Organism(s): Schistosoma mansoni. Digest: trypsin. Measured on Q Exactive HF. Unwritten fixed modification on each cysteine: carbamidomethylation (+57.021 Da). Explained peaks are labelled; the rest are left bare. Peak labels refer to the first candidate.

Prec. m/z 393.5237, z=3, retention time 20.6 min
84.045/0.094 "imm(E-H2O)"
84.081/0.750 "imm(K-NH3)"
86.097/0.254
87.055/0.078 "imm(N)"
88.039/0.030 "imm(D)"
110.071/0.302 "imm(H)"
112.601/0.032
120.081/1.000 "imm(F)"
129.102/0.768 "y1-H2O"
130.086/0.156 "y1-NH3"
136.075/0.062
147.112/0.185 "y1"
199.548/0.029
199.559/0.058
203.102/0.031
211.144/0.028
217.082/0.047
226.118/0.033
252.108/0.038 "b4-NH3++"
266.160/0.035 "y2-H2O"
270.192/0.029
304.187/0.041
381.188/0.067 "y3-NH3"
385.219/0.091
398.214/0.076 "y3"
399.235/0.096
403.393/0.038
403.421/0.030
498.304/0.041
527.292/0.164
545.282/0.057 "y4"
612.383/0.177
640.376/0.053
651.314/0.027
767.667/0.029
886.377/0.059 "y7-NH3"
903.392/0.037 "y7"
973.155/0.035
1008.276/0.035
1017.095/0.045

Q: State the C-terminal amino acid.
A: Lysine, symbol K.

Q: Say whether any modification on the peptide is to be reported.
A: No, none.

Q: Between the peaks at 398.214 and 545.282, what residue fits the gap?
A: Subtraction gives 147.068, which matches the residue mass of phenylalanine (F) (147.068).

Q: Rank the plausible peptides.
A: FKDENFNHK 0.99